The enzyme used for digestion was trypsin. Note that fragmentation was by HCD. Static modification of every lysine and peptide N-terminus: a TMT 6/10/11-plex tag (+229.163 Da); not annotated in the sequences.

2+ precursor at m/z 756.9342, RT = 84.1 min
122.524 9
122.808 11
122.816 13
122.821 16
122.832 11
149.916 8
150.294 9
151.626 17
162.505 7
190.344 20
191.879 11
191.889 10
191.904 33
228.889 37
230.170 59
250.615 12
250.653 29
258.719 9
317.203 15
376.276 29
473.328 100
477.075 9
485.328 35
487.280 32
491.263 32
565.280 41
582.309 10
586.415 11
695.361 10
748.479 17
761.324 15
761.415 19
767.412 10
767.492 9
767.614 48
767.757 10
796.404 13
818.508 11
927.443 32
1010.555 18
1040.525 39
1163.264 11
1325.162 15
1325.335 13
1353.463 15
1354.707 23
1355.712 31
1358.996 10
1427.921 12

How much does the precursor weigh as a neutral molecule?
It is 1511.854 Da, since (m/z − 1.00728) × 2 gives that value.

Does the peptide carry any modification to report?
The answer is no.

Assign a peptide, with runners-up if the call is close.
SSYQTMIPK
Estimated probability: 90%
Lower-ranked matches: none close

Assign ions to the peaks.
| m/z | ion |
|---|---|
| 230.17 | cleaved tag |
| 317.20 | b_1 |
| 376.28 | y_1 |
| 473.33 | y_2 |
| 586.42 | y_3 |
| 695.36 | b_4 |
| 796.40 | b_5 |
| 818.51 | y_5 |
| 927.44 | b_6 |
| 1040.53 | b_7 |

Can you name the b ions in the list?
b1, b4, b5, b6 and b7.

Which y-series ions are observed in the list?
y1, y2, y3 and y5.

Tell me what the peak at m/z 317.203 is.
What appears at m/z 317.203 is b_1, namely the first residue (S), charge 1+.